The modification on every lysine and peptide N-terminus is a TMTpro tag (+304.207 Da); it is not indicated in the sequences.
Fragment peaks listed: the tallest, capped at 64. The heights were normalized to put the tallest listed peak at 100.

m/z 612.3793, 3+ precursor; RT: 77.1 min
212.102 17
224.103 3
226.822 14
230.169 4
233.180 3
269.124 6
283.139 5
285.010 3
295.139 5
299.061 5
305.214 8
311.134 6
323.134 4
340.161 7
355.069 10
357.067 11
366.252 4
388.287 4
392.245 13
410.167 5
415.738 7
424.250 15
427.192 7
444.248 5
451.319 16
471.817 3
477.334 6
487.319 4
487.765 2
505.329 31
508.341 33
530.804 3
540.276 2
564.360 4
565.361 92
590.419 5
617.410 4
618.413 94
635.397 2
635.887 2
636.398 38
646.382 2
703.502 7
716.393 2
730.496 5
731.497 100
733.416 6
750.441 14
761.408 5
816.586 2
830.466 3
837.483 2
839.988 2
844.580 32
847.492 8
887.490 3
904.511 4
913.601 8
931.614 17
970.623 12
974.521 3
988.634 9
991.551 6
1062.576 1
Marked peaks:
- 451.319: y1 +K
- 508.341: y2 +G
- 565.361: y3 +G
- 636.398: y4 +A
- 750.441: y5 +N
- 847.492: y6 +P
- 424.250: y6++
- 904.511: y7 +G
- 991.551: y8 +S
- 392.245: b1 +S
- 505.329: b2 +I
- 618.413: b3 +L
- 731.497: b4 +L
- 844.580: b5 +L
- 931.614: b6 +S
- 988.634: b7 +G
- 733.416: y5-NH3
- 830.466: y6-NH3
- 415.738: y6-NH3++
- 887.490: y7-NH3
- 444.248: y7-NH3++
- 974.521: y8-NH3
- 487.765: y8-NH3++
- 487.319: b2-H2O
- 913.601: b6-H2O
- 970.623: b7-H2O
- 477.334: a2
- 590.419: a3
- 703.502: a4
- 816.586: a5
- 212.102: int(PN)
- 269.124: int(GPN)
- 283.139: int(PNA)
- 340.161: int(GPNA)
- 305.214: intact tag
Call: SILLLSGPNAGGK (confidence 99%)
Modifications: only the fixed ones | Chemical formula: C70[13C]14H145N17[15N]4O23 | Monoisotopic mass: 1834.1173 Da | Share of listed intensity explained: 83% | Protein: Endonuclease MutS2 (mutS2, A0A150WF87) | Position in protein: 323-335 | Measured neutral mass: 1834.116 Da | Residues the ladder does not order: none

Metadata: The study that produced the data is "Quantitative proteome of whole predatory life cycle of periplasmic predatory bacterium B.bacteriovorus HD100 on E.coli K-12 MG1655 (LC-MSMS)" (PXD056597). Organism of origin: Bdellovibrio bacteriovorus HD100. Experimental condition: strain: HD100 and K-12 MG1655; material: cell pellet; genotype: wild type; medium: Ca/HEPES buffer. Enzyme: trypsin. Acquisition instrument: Orbitrap Fusion Lumos.